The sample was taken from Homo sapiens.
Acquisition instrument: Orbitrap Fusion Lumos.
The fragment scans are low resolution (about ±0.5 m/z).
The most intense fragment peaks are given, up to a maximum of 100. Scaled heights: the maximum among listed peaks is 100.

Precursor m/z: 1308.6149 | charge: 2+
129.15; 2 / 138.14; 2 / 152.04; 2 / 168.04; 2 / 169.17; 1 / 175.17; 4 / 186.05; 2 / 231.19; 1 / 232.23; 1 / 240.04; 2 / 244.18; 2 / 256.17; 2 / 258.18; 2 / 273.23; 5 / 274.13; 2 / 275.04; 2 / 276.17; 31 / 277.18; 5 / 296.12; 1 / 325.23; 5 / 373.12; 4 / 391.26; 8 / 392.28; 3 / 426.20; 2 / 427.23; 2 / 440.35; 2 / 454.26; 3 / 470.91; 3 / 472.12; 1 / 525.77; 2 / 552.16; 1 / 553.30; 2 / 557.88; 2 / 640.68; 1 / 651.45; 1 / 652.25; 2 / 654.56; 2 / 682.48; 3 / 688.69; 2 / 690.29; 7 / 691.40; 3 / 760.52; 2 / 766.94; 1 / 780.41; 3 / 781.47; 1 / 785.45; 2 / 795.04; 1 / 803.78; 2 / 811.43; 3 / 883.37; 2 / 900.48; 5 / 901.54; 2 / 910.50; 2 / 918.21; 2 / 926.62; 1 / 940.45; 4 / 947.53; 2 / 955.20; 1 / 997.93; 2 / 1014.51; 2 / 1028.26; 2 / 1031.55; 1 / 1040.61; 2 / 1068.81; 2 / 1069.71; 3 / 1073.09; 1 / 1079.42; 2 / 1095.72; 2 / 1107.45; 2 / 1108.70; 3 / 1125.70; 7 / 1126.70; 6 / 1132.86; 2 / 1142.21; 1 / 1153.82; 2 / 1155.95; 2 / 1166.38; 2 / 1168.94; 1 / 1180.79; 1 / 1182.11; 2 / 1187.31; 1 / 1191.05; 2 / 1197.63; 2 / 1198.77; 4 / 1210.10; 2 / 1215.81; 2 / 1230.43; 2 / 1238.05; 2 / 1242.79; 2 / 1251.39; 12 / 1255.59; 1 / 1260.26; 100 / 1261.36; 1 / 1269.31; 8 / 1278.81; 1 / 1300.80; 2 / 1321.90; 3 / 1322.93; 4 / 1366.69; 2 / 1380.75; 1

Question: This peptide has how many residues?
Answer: A total of 22 residues.

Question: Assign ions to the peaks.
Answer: {"276.17": "y2", "391.26": "y3", "690.29": "y6", "1125.70": "y10", "1126.70": "y10 M+1", "900.48": "y8", "325.23": "b3-H3PO4", "175.17": "y1", "940.45": "b8-H3PO4", "691.40": "y6 M+1", "454.26": "b4-H3PO4", "392.28": "y3 M+1", "682.48": "b6-H3PO4", "811.43": "b7-H3PO4", "780.41": "b6", "1197.63": "b10-H3PO4", "129.15": "a1", "901.54": "y8 M+1", "258.18": "y2-H2O", "553.30": "b5-H3PO4", "781.47": "b6 M+1"}

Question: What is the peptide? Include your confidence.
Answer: RVS[Phospho]EVEEEKEPVPQPLPSDDTR (prob. 0.99)

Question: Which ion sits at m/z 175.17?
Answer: m/z 175.17: y1, the last residue (R), charge 1+.

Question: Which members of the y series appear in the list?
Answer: y1, y2, y3, y6, y8 and y10.

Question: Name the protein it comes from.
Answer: U4/U6.U5 tri-snRNP-associated protein 1 (SART1, O43290), residues 446 to 467.

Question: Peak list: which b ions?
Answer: b6.